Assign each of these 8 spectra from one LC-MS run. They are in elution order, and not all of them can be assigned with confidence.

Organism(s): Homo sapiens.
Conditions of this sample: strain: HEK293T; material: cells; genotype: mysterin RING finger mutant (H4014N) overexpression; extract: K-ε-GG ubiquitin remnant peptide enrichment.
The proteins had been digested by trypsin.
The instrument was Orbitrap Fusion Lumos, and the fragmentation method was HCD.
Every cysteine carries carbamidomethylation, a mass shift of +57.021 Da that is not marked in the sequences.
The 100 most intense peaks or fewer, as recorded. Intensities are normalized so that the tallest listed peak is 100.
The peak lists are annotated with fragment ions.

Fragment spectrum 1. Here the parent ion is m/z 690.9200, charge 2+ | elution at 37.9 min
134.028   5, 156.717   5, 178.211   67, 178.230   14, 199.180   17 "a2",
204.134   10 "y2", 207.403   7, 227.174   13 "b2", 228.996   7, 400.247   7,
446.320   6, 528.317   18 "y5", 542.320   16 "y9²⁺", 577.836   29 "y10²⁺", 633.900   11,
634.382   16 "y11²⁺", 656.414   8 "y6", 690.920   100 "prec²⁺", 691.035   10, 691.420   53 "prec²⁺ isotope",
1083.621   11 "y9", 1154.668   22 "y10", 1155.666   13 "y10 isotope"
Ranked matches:
- ILAGK(gg)QKPNLGK (probable)
Modifications: a diglycine remnant of ubiquitin on K5
Bonds covered: 6 of 11

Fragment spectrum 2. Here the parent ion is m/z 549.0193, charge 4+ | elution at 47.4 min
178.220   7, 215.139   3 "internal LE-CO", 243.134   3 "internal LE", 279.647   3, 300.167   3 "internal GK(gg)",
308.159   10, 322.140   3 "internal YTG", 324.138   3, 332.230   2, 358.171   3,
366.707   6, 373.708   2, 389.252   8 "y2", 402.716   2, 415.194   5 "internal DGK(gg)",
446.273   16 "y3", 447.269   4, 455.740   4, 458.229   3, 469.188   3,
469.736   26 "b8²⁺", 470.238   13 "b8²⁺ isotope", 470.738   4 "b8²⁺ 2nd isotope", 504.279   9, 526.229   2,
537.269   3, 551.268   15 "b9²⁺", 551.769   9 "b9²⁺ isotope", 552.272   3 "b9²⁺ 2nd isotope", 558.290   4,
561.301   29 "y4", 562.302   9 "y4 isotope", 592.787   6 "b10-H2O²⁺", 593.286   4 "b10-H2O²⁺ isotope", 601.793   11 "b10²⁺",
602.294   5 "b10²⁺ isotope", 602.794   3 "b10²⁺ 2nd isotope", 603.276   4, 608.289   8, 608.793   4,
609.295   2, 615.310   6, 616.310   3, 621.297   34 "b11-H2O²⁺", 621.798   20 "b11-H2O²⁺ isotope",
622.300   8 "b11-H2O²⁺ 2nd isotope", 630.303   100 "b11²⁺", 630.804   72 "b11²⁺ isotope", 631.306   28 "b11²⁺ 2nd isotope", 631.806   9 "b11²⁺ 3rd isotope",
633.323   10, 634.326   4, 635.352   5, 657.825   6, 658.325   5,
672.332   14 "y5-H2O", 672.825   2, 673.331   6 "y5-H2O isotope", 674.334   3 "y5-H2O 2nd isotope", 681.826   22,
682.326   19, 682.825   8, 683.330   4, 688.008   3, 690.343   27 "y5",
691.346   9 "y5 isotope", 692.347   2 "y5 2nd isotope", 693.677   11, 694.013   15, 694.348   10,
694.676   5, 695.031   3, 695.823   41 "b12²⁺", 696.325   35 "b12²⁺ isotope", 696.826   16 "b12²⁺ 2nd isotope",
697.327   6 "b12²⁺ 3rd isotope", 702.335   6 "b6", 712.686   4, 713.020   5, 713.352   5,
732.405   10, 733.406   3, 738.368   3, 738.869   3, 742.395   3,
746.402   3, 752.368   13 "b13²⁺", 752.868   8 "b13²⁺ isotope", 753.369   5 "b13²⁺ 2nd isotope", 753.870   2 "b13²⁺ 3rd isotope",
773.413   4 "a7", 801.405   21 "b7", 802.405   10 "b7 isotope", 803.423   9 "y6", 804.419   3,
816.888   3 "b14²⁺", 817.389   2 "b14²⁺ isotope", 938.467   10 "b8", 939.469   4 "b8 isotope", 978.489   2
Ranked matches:
- RGQTCVVHYTGMLEDGK(gg)K (favoured)
- RGQTCVVHYTGMLEDGKK(gg) (outside chance)

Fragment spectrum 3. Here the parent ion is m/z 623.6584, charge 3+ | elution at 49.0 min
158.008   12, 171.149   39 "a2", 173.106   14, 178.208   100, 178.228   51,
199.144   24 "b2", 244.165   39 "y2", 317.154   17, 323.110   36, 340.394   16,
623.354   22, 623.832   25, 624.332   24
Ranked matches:
- VVVTEK(gg)AAATAEEPDPK (uncertain)

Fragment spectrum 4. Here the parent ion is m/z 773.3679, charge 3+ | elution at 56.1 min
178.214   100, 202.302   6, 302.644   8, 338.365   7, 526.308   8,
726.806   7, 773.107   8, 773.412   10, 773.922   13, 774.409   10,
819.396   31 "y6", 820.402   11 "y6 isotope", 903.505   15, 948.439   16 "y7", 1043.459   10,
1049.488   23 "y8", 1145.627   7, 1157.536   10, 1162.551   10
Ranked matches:
- VEGTDGHEAFLLTEGSEEK(gg)R (probable)
Modifications: a diglycine remnant of ubiquitin on K19
Bonds covered: 3 of 19

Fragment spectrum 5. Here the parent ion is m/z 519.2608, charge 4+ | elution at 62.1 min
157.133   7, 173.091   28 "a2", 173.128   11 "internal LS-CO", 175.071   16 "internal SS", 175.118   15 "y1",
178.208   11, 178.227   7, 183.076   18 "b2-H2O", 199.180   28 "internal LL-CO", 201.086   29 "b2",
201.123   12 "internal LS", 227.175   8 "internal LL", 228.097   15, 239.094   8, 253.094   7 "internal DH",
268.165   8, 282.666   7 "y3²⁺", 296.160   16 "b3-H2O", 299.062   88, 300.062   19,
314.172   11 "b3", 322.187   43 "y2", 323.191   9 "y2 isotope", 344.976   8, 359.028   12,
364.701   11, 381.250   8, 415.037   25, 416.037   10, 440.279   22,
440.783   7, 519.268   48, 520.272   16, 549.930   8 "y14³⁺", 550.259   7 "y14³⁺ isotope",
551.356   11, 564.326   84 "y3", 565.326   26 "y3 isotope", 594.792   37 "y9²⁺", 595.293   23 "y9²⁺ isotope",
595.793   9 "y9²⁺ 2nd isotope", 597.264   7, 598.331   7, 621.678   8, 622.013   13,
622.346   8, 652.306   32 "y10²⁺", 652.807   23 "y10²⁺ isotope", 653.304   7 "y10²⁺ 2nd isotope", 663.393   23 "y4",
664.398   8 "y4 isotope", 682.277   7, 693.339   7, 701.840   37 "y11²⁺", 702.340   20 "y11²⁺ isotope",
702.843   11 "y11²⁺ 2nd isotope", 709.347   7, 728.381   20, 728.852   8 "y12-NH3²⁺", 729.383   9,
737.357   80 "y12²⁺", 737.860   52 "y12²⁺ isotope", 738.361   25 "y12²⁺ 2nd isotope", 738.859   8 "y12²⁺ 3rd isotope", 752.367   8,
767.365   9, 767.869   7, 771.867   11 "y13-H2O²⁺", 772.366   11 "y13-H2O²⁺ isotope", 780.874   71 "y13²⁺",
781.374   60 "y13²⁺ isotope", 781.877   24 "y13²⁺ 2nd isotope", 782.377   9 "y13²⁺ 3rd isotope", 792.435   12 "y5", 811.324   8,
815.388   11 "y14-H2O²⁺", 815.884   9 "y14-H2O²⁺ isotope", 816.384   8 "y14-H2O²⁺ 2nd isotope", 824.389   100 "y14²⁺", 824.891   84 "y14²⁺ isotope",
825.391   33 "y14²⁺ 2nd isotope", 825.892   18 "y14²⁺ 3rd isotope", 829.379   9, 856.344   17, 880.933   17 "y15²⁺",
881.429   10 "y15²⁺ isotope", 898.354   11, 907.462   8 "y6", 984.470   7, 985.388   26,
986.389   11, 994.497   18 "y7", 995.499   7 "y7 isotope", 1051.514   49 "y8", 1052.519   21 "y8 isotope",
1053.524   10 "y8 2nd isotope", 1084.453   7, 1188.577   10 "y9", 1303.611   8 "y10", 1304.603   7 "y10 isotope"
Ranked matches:
- EALLSSAVDHGSDEVK(gg)FR (secure)
Modifications: a diglycine remnant of ubiquitin on K16
Bonds covered: 16 of 17

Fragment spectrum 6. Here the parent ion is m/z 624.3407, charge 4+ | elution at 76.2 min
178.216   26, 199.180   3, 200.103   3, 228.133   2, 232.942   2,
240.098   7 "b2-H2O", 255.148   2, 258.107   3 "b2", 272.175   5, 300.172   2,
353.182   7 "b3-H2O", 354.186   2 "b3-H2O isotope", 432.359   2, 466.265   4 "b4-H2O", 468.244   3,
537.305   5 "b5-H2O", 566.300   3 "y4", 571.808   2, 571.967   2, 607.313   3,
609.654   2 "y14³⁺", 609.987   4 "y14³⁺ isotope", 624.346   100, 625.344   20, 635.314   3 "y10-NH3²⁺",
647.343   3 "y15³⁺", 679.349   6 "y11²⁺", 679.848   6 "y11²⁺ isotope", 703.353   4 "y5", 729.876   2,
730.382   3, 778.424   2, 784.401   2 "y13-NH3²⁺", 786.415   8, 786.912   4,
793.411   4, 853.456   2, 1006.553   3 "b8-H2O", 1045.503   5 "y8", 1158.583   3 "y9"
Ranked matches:
- EQLLALK(gg)NLAQLNDIHQQYK (probable)
Modifications: a diglycine remnant of ubiquitin on K7
Bonds covered: 8 of 19

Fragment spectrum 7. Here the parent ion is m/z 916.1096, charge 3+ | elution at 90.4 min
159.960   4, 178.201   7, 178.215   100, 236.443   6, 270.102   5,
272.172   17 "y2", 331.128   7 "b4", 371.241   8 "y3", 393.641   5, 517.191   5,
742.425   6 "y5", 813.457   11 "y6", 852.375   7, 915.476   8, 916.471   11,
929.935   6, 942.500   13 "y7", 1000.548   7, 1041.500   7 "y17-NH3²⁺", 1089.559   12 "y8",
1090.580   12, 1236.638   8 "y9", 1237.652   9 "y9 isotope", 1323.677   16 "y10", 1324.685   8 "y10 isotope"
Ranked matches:
- GGESIFGQLYGDQASFFEAEK(gg)VPR (probable)
Modifications: a diglycine remnant of ubiquitin on K21
Bonds covered: 9 of 23

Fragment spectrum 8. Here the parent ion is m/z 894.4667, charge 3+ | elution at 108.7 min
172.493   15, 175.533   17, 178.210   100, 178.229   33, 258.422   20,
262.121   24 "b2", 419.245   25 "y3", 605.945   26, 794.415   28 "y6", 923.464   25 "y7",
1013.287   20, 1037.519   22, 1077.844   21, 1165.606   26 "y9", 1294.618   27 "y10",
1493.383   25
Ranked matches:
- NFIEKVEALTK(gg)EELEFEVPFR (uncertain)
- NFIEK(gg)VEALTKEELEFEVPFR (uncertain)